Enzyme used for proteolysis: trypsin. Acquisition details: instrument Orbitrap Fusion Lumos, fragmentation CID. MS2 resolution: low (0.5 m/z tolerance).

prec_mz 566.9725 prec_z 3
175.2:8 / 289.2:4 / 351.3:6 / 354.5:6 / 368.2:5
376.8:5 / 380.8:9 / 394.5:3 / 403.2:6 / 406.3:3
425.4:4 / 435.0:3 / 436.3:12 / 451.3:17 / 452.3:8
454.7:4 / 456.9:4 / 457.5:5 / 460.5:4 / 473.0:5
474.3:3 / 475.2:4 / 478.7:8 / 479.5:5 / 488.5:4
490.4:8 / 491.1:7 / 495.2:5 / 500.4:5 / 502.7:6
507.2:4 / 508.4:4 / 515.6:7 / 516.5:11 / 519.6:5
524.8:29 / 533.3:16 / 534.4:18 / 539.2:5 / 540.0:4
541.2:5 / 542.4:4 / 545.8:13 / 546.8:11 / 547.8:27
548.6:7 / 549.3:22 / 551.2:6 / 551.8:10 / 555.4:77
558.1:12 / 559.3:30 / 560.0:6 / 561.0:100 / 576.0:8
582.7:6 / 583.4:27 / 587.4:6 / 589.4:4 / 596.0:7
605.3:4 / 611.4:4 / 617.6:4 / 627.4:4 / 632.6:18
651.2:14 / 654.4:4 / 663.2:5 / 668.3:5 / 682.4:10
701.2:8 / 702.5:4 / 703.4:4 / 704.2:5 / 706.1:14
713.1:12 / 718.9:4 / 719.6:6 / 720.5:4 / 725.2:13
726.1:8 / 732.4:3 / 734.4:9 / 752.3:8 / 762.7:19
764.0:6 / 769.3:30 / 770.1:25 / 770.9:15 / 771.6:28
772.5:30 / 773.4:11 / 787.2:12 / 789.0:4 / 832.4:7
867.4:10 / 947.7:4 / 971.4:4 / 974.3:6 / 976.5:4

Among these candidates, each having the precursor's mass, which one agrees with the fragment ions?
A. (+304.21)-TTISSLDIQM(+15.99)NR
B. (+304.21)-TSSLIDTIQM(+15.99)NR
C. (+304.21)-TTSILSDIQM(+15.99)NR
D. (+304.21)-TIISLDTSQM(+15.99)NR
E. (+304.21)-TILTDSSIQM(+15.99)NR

Answer: D
b and y ions matched in the spectrum: 6 for A, 5 for B, 5 for C, 15 for D and 8 for E.

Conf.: 0.99
Labelled peaks:
* 175.2 = y1 +R
* 289.2 = y2 +N
* 436.3 = y3 +M(+15.99)
* 651.2 = y5 +SQ
* 752.3 = y6 +T
* 867.4 = y7 +D
* 534.4 = y9++ +SL
* 406.3 = b1 +(+304.21)-T
* 519.6 = b2 +I
* 719.6 = b4 +IS
* 947.7 = b6 +LD
* 524.8 = b7++ +T
* 706.1 = b10++ +SQM(+15.99)
* 632.6 = b3 or b9++
* 561.0 = parent-H2O+++